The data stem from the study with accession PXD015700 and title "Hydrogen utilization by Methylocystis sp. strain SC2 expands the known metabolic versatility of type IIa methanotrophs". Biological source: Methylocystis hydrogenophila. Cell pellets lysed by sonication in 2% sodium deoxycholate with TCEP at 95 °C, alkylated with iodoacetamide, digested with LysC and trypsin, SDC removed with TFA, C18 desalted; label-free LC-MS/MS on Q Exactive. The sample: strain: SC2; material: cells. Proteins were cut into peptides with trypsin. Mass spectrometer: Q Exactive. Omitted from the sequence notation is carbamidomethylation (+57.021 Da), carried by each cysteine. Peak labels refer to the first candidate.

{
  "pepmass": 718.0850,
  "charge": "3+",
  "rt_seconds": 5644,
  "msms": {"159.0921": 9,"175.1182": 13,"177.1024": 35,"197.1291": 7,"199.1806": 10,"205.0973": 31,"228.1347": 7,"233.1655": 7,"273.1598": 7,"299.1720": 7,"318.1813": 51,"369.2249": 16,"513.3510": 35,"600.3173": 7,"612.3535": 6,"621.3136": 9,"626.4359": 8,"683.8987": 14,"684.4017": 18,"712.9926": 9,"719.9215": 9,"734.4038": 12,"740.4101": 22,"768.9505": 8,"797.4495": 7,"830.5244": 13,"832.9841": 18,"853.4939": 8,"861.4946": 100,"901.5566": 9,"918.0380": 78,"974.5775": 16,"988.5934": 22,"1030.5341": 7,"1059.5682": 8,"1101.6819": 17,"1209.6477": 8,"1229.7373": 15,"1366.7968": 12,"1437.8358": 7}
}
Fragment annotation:
y4: 513.3510
y5 +I: 626.4359
y7 +GF: 830.5244
y8 +A: 901.5566
y9 +S: 988.5934
y10 +L: 1101.6819
y11 +Q: 1229.7373
y12 +H: 1366.7968
y12(2+): 683.8987
y13 +A: 1437.8358
y14(2+) +V: 768.9505
y16(2+) +GA: 832.9841
y17(2+) +G: 861.4946
y18(2+) +L: 918.0380
y19(2+) +I: 974.5775
b2 +GF: 205.0973
b3 +I: 318.1813
a2: 177.1024
internal LGG: 228.1347
internal LGGA: 299.1720
y12(2+)+i: 684.4017
Suggested sequence: GFILGGAVAHQLSAGFIPIRK [confident]
Calculated mass: 2151.2317 Da; Precursor mass error: +0.7 ppm; Cleavages seen: 14 of 20; Protein match: Adenine phosphoribosyltransferase (apt, A0A3G8M7W8); Location: 59-79; Observed mass: 2151.233 Da; Stretches of unproven order: G1-F2, G6-A7, G15-F16, P18-K21